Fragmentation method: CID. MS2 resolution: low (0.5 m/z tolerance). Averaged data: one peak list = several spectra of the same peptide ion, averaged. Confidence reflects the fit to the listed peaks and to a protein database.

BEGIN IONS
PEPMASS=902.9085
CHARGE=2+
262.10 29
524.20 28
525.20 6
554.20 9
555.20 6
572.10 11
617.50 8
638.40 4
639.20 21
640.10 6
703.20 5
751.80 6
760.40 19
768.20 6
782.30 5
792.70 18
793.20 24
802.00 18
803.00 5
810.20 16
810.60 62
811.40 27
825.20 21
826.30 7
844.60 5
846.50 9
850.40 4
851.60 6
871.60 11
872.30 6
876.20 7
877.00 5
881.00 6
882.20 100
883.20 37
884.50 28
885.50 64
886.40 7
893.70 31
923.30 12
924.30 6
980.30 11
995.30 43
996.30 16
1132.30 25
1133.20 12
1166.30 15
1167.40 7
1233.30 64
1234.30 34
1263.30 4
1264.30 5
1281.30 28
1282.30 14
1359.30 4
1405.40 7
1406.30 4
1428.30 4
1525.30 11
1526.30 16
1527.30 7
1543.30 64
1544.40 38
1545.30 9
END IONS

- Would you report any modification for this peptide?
  No, there is none to report.

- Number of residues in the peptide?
  17 residues in total.

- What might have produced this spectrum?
  LATNGDTHLGGEDFDSR, high

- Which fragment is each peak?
  262.10 is y2 | 524.20 is y4 | 639.20 is y5 | 768.20 is y6 | 825.20 is y7 | 882.20 is y8 | 995.30 is y9 | 1132.30 is y10 | 1233.30 is y11 | 1405.40 is y13 | 703.20 is y13++ | 760.40 is y14++ | 810.60 is y15++ | 846.50 is y16++ | 572.10 is b6 | 810.20 is b8 | 923.30 is b9 | 980.30 is b10 | 1166.30 is b12 | 1281.30 is b13 | 1428.30 is b14 | 1543.30 is b15 | 802.00 is y15-H2O++ | 554.20 is b6-H2O | 793.20 is b8-NH3 | 1263.30 is b13-H2O | 1264.30 is b13-NH3 | 782.30 is a8 | 893.70 is precursor-H2O++ | 525.20 is y4 M+1 | 640.10 is y5 M+1 | 826.30 is y7 M+1 | 883.20 is y8 M+1 | 924.30 is b9 M+1 | 996.30 is y9 M+1 | 1133.20 is y10 M+1 | 1167.40 is b12 M+1 | 1234.30 is y11 M+1 | 1282.30 is b13 M+1 | 1406.30 is y13 M+1 | 1544.40 is b15 M+1